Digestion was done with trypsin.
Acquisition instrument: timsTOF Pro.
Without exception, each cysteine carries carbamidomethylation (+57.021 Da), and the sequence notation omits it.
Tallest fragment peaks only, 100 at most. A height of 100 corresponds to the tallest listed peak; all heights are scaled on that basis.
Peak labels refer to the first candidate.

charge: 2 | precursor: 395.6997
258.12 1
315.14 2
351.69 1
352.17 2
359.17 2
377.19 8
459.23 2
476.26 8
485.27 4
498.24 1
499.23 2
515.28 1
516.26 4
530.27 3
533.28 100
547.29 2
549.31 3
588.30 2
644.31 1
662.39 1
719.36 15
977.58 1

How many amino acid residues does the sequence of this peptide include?
Length: 7 residues.

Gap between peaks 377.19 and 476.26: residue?
With a residue mass of 99.07, valine (V) matches the gap of 99.07.

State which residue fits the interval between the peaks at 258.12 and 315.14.
Gap: 57.02 | Match: glycine (G) | Residue mass: 57.02

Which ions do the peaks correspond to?
258.12 b2, 315.14 b3, 377.19 y3, 459.23 y4-NH3, 476.26 y4, 516.26 y5-NH3, 533.28 y5, 719.36 y6

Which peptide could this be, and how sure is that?
AWGVMAR (confident, 99%)

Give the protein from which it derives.
Guanine nucleotide-binding protein subunit beta-like protein (PDIGIT_LOCUS3301, A0A9W4U5K9), residues 309 to 315.

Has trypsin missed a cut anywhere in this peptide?
No.

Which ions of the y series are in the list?
y3, y4, y5 and y6.

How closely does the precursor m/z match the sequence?
Calculated m/z 395.7051 implies an error of -13.6 ppm.